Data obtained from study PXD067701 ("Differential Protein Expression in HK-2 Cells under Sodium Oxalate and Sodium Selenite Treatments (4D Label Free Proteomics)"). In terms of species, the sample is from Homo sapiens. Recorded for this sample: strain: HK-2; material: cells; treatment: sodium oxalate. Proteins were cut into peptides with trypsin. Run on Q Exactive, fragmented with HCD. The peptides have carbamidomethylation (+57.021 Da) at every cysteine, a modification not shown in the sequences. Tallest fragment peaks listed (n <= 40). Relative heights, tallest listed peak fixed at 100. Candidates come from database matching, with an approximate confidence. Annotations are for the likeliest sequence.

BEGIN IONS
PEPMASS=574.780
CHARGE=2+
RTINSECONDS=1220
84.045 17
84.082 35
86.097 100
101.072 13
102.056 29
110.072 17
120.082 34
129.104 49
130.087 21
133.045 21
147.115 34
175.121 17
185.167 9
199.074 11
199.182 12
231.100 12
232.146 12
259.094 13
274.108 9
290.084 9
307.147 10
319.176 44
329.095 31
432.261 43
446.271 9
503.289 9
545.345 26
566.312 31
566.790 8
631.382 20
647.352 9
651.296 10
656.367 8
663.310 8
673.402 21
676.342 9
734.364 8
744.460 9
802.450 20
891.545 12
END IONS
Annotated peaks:
175.121  y1 +R
232.146  y2 +G
319.176  y3 +S
432.261  y4 +L
545.345  y5 +L
673.402  y6 +Q
802.450  y7 +E
329.095  b3-H2O
102.056  a1
290.084  int CE
84.045  Imm-E-H2O
86.097  Imm-L/I
101.072  Imm-Q
133.045  Imm-C(cam)
Rank 1: EGCEQLLSGR, 0.99
Mods: only the fixed ones | Elemental formula: C45H77N15O18S | Calculated mass: 1147.5292 Da | Intensity explained: 49% | Protein match: LIM and cysteine-rich domains protein 1 (LMCD1, Q9NZU5) | Taxon: Homo sapiens | Observed mass: 1147.545 Da | Stretches of unproven order: E1-C3